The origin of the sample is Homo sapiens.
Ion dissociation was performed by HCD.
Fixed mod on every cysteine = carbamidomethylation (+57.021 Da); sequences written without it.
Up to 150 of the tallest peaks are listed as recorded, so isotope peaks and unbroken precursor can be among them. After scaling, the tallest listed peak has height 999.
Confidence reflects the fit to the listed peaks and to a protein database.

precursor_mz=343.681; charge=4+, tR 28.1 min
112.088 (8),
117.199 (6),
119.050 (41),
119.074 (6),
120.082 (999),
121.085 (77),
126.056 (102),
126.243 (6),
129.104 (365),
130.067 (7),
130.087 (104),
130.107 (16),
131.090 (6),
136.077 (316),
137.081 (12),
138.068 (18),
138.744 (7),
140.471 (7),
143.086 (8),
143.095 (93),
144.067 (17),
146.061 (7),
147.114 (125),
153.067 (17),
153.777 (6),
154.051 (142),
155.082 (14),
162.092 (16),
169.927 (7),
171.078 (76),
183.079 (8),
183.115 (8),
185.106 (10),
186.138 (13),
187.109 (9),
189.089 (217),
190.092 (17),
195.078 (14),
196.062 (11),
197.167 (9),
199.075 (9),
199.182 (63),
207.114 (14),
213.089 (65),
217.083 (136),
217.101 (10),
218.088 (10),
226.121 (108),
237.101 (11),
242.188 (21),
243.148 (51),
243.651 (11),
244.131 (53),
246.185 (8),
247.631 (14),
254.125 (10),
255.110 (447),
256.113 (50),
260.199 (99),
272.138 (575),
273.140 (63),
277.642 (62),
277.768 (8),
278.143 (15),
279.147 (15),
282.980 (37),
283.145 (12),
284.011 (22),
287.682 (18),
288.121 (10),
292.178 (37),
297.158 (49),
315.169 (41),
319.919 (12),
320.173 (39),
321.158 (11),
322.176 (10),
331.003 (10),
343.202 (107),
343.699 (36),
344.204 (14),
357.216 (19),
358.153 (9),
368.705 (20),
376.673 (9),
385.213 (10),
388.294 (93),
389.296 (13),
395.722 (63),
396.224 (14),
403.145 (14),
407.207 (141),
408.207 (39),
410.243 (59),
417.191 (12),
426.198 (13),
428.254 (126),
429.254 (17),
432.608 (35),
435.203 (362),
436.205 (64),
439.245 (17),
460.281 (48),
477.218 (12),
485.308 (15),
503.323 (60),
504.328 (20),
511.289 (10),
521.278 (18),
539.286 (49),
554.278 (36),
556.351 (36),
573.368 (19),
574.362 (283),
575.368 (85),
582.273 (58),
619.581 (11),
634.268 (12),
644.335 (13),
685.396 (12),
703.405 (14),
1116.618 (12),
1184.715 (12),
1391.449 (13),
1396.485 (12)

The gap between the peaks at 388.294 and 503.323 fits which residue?
Here the gap is 115.029, a match for aspartate (D) with its residue mass of 115.027.

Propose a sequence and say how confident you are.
{"N[Deamidated]RYFSEADKIK": 0.99}

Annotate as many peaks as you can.
112.09 (Imm-R-NH3) | 120.08 (Imm-F) | 121.09 (Imm-F+i) | 129.10 (y1-H2O) | 130.09 (y1-NH3) | 130.11 (y1-H2O+i) | 131.09 (y1-NH3+i) | 136.08 (Imm-Y) | 137.08 (Imm-Y+i) | 147.11 (y1) | 186.14 (y3-NH3(2+)) | 189.09 (int(SE-CO)) | 190.09 (int(SE-CO)+i) | 199.08 (int(SE-H2O)) | 217.08 (int(SE)) | 218.09 (int(SE)+i) | 242.19 (y2-H2O) | 244.13 (int(DK)) | 254.13 (b2-H2O) | 255.11 (b2-NH3) | 256.11 (b2-NH3+i) | 260.20 (y2) | 272.14 (b2) | 273.14 (b2+i) | 287.68 (y5(2+)) | 288.12 (int(SEA)) | 292.18 (int(RY-CO)) | 315.17 (int(ADK)) | 320.17 (int(RY)) | 357.22 (int(DKI)) | 388.29 (y3) | 389.30 (y3+i) | 395.72 (y7(2+)) | 396.22 (y7(2+)+i) | 407.21 (a3) | 408.21 (a3+i) | 417.19 (b3-H2O) | 428.25 (int(ADKI)) | 429.25 (int(ADKI)+i) | 435.20 (b3) | 436.21 (b3+i) | 485.31 (y4-H2O) | 503.32 (y4) | 504.33 (y4+i) | 554.28 (a4) | 556.35 (y5-H2O) | 574.36 (y5) | 575.37 (y5+i) | 582.27 (b4) | 685.40 (y6-H2O) | 703.41 (y6)

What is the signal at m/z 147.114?
At m/z 147.114: y1, corresponding to the last residue (K), charge 1+.

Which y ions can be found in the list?
y1, y2, y3, y4, y5, y6 and y7.

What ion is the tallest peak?
That's Imm-F at m/z 120.082, in other words the immonium ion of phenylalanine.

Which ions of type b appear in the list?
b2, b3 and b4.